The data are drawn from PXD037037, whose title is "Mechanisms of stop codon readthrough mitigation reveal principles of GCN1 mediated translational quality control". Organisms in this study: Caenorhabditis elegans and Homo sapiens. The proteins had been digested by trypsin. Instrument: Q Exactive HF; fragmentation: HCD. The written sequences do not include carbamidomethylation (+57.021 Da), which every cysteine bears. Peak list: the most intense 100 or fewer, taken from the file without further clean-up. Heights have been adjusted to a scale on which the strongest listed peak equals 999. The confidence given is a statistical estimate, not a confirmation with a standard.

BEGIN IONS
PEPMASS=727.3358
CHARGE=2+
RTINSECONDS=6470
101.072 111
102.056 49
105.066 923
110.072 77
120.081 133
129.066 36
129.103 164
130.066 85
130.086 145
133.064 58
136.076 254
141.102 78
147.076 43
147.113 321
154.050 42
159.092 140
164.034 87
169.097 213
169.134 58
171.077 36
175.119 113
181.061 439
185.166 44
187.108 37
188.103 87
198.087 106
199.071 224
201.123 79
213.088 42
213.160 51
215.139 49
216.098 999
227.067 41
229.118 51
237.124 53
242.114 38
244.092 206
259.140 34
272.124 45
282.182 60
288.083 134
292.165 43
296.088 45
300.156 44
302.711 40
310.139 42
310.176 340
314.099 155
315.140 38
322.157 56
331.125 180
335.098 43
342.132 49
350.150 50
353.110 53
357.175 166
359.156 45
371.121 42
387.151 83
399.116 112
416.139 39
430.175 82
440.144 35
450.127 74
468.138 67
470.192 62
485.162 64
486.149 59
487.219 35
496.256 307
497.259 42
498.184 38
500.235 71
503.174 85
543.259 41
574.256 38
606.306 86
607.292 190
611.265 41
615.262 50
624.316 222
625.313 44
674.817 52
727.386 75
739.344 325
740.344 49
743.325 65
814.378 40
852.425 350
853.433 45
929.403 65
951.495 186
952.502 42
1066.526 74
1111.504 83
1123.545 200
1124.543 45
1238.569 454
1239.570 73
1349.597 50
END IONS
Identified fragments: 147.113 = y_1, 310.176 = y_2, 496.256 = y_3, 624.316 = y_4, 739.344 = y_5, 852.425 = y_6, 951.495 = y_7, 1066.526 = y_8, 1123.545 = y_9, 1238.569 = y_10, 216.098 = b_2, 331.125 = b_3, 503.174 = b_5, 129.103 = y_1-H2O, 130.086 = y_1-NH3, 292.165 = y_2-H2O, 606.306 = y_4-H2O, 607.292 = y_4-NH3, 1349.597 = y_11-NH3, 674.817 = y_11-H2O 2+, 198.087 = b_2-H2O, 199.071 = b_2-NH3, 314.099 = b_3-NH3, 371.121 = b_4-NH3, 485.162 = b_5-H2O, 486.149 = b_5-NH3, 188.103 = a_2, 185.166 = int VL-CO, 201.123 = int LD-CO, 213.160 = int VL, 229.118 = int LD, 244.092 = int QD, 272.124 = int GDV, 288.083 = int DGD, 322.157 = int WY-CO, 350.150 = int WY, 357.175 = int LDQ, 387.151 = int DGDV, 416.139 = int QDGD, 430.175 = int DQW, 543.259 = int LDQW, 101.072 = imm Q, 136.076 = imm Y, 159.092 = imm W, 497.259 = y_3 isotope, 625.313 = y_4 isotope, 740.344 = y_5 isotope, 853.433 = y_6 isotope, 952.502 = y_7 isotope, 1124.543 = y_9 isotope, 1239.570 = y_10 isotope
Best match: SQDGDVLDQWYK (0.99)
Theoretical neutral mass: 1452.6521 Da
Error: +3.4 ppm
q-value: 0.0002
From protein: peptidylprolyl isomerase (fkb-5, Q95Q60)
Position in protein: 83-94
Organism: Caenorhabditis elegans
Order not shown by the fragments: S1-Q2